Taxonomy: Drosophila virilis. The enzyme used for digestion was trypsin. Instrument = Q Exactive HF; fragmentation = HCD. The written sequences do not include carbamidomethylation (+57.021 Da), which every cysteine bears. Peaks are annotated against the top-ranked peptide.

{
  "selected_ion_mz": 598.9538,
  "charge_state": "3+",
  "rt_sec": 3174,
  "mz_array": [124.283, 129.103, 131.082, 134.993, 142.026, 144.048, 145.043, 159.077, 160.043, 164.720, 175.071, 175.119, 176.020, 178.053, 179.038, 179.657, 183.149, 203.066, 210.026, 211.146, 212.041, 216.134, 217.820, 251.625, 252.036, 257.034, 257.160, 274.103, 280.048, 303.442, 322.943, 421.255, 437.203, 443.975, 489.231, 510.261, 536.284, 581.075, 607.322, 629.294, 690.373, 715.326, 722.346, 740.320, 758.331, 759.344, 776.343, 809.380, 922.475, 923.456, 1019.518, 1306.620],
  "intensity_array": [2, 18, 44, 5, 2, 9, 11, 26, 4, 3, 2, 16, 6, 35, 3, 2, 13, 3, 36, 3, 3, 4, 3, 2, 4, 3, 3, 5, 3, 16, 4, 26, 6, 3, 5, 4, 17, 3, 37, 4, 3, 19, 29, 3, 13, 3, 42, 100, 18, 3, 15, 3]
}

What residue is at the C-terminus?
Arginine (R).

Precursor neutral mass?
Result 1793.840 Da; calc: (m/z − 1.00728) × 3.

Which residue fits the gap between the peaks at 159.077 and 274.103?
Delta = 115.026; match: aspartate (D) (residue mass 115.027).

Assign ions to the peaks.
m/z 175.119: y1 +R
m/z 421.255: y3 +FV
m/z 536.284: y4 +D
m/z 607.322: y5 +A
m/z 722.346: y6 +D
m/z 809.380: y7 +S
m/z 1019.518: y9 +PL
m/z 510.261: y9^2
m/z 1306.620: y12 +GTE
m/z 159.077: b2 +SA
m/z 274.103: b3 +D
m/z 489.231: b5 +SK
m/z 776.343: b8 +GTE
m/z 437.203: b9^2 +P
m/z 257.160: y2-17
m/z 629.294: b7-18
m/z 758.331: b8-18
m/z 131.082: a2
m/z 175.071: internal-DS-28
m/z 183.149: internal-PL-28
m/z 203.066: internal-DS
m/z 211.146: internal-PL
m/z 216.134: internal-SK

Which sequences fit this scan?
SADSKGTEPLSDADFVR
Conf.: near certain